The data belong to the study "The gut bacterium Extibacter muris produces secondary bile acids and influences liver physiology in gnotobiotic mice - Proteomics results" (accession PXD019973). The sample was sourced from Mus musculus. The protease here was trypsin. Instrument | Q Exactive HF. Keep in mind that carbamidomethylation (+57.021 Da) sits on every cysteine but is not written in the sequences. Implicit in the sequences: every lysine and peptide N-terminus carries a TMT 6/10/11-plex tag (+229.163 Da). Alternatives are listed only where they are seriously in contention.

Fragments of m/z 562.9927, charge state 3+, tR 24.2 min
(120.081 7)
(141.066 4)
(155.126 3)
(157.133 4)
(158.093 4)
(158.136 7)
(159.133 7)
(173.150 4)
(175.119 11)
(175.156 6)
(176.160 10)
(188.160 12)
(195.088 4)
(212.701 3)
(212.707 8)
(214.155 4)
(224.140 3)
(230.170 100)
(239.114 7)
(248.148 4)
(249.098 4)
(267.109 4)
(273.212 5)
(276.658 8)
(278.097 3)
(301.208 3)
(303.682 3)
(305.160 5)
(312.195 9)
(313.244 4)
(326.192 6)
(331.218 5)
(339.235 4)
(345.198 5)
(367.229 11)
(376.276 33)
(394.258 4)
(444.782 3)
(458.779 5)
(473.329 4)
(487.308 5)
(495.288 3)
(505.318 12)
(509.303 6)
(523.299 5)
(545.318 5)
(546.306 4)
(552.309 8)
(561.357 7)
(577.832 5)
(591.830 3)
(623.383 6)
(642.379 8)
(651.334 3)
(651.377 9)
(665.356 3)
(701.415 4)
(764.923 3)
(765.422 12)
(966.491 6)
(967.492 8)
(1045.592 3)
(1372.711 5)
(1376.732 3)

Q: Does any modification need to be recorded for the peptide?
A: Negative.

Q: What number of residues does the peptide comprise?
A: The peptide has 8 residues.

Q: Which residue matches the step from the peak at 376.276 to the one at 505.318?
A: Peak-to-peak difference 129.042; matches glutamate (E), residue mass 129.043.

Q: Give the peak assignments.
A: 376.276 y1 +K, 505.318 y2 +E, 642.379 y3 +H, 301.208 b1 +A, 394.258 b3^2 +KE, 458.779 b4^2 +E, 1045.592 b5 +E, 523.299 b5^2, 591.830 b6^2 +H, 487.308 y2-H2O, 273.212 a1, 230.170 cleaved tag

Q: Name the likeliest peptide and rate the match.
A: AKEEEHEK (secure)

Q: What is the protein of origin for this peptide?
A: Calpastatin (Cast, P51125), residues 540 to 547.

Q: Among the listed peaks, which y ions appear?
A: y1, y2 and y3.

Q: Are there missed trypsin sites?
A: 1, located after K2.

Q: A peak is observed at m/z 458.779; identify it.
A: The ion observed at m/z 458.779 is b4^2. It represents the first 4 residues (AKEE), charge 2+.